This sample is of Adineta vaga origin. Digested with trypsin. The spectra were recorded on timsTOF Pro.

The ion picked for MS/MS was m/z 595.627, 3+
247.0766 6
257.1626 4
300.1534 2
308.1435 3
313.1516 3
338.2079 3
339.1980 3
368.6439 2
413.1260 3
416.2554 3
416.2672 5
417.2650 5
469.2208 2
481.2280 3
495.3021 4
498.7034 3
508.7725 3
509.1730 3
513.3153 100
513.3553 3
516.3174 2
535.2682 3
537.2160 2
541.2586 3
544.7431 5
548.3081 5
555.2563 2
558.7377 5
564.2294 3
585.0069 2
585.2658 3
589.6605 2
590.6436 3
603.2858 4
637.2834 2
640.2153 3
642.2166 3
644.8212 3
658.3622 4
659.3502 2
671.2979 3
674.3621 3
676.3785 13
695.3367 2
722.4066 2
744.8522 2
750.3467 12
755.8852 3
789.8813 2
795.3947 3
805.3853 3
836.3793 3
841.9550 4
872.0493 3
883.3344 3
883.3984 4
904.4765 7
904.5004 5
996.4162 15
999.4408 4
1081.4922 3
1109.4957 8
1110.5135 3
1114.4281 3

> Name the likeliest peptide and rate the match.
LKDMDFMDLYPAGIR - firm, 99%

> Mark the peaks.
247.0766 internal DM, 257.1626 y5^2, 339.1980 b3-H2O, 416.2672 y4, 498.7034 b8^2, 509.1730 internal DMDF, 513.3153 y5, 555.2563 b9^2, 585.2658 b5-H2O, 603.2858 b5, 659.3502 y6-NH3, 676.3785 y6, 750.3467 b6, 904.5004 y8, 996.4162 b8, 1109.4957 b9